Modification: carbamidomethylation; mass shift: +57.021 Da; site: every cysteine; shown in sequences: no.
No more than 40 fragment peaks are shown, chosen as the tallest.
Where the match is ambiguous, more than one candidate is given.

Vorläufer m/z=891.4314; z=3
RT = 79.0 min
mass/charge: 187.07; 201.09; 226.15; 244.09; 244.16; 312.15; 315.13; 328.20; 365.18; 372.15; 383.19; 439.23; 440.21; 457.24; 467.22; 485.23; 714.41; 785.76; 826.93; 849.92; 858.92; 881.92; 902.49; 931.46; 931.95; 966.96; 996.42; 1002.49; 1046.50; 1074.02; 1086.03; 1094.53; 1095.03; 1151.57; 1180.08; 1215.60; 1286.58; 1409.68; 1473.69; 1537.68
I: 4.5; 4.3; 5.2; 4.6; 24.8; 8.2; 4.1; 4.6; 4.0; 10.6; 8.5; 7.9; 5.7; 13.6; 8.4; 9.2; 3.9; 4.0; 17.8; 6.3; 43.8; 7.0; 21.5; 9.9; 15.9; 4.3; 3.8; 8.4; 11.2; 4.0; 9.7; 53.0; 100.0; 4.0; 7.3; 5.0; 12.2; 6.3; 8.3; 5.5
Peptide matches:
1. GGEAGLPSAAGGFGGRSPEDTSPIETVR | 0.90
Elemental formula: C112H178N34O42
Monoisotopic mass: 2671.2838 Da
Mass error: -4.3 ppm
Matched intensity: 53%
Cleavages seen: 9 of 27
Organism: Sparus aurata
Measured neutral mass: 2671.272 Da
Peaks accounted for: 244.09 b3 | 315.13 b4 | 372.15 b5 | 457.24 a6 | 467.22 b6-H2O | 485.23 b6 | 714.41 y6 | 902.49 y8 | 931.46 y18++ | 931.95 y18++ M+1 | 966.96 y19++ | 1002.49 y20++ | 1094.53 y22++ | 1095.03 y22++ M+1

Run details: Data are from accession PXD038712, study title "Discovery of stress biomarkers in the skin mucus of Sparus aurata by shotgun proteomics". The sample was prepared from Sparus aurata. Sample conditions: material: skin mucus; treatment: hypoxia. Enzyme: trypsin. Instrument for these spectra: Q Exactive.